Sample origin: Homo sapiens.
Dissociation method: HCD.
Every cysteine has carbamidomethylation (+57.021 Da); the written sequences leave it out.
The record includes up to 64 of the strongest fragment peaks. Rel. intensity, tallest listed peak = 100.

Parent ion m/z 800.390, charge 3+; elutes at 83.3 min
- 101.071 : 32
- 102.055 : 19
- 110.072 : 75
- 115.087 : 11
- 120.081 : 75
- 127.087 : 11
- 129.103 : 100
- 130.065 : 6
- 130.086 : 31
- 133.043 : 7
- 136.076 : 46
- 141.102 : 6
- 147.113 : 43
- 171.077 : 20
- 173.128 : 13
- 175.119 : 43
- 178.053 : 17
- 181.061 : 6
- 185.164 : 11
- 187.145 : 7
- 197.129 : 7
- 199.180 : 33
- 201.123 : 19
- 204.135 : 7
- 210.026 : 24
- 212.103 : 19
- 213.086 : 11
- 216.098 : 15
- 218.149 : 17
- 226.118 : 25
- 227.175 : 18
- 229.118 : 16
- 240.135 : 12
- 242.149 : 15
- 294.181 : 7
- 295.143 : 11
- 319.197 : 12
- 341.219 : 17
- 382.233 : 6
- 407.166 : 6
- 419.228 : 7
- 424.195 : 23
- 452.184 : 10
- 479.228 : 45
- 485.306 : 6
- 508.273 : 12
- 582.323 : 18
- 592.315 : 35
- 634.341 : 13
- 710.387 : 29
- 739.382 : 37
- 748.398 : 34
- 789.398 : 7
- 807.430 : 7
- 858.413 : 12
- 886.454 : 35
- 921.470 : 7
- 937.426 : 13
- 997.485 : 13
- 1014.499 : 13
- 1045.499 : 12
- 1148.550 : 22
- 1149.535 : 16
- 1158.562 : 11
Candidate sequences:
1. GILSMANAGPNTNGSQFFICTAK (90%)
Modified residues: only the fixed ones
Formula: C103H163N29O33S2
Monoisotopic mass: 2398.1410 Da
Fragment ions:
- 101.071 : 32 "imm Q"
- 102.055 : 19 "n/a"
- 110.072 : 75 "n/a"
- 115.087 : 11 "n/a"
- 120.081 : 75 "imm F"
- 127.087 : 11 "n/a"
- 129.103 : 100 "y1-H2O"
- 130.065 : 6 "n/a"
- 130.086 : 31 "y1-NH3"
- 133.043 : 7 "imm C(cam)"
- 136.076 : 46 "n/a"
- 141.102 : 6 "n/a"
- 147.113 : 43 "y1"
- 171.077 : 20 "n/a"
- 173.128 : 13 "n/a"
- 175.119 : 43 "n/a"
- 178.053 : 17 "n/a"
- 181.061 : 6 "n/a"
- 185.164 : 11 "n/a"
- 187.145 : 7 "n/a"
- 197.129 : 7 "n/a"
- 199.180 : 33 "n/a"
- 201.123 : 19 "y2-NH3"
- 204.135 : 7 "n/a"
- 210.026 : 24 "n/a"
- 212.103 : 19 "n/a"
- 213.086 : 11 "n/a"
- 216.098 : 15 "n/a"
- 218.149 : 17 "y2"
- 226.118 : 25 "int(AGP)"
- 227.175 : 18 "n/a"
- 229.118 : 16 "n/a"
- 240.135 : 12 "n/a"
- 242.149 : 15 "n/a"
- 294.181 : 7 "n/a"
- 295.143 : 11 "n/a"
- 319.197 : 12 "y3"
- 341.219 : 17 "n/a"
- 382.233 : 6 "n/a"
- 407.166 : 6 "n/a"
- 419.228 : 7 "n/a"
- 424.195 : 23 "n/a"
- 452.184 : 10 "n/a"
- 479.228 : 45 "y4"
- 485.306 : 6 "n/a"
- 508.273 : 12 "n/a"
- 582.323 : 18 "n/a"
- 592.315 : 35 "y5"
- 634.341 : 13 "n/a"
- 710.387 : 29 "n/a"
- 739.382 : 37 "y6"
- 748.398 : 34 "n/a"
- 789.398 : 7 "n/a"
- 807.430 : 7 "n/a"
- 858.413 : 12 "n/a"
- 886.454 : 35 "y7"
- 921.470 : 7 "n/a"
- 937.426 : 13 "n/a"
- 997.485 : 13 "y8-NH3"
- 1014.499 : 13 "y8"
- 1045.499 : 12 "n/a"
- 1148.550 : 22 "n/a"
- 1149.535 : 16 "n/a"
- 1158.562 : 11 "y10"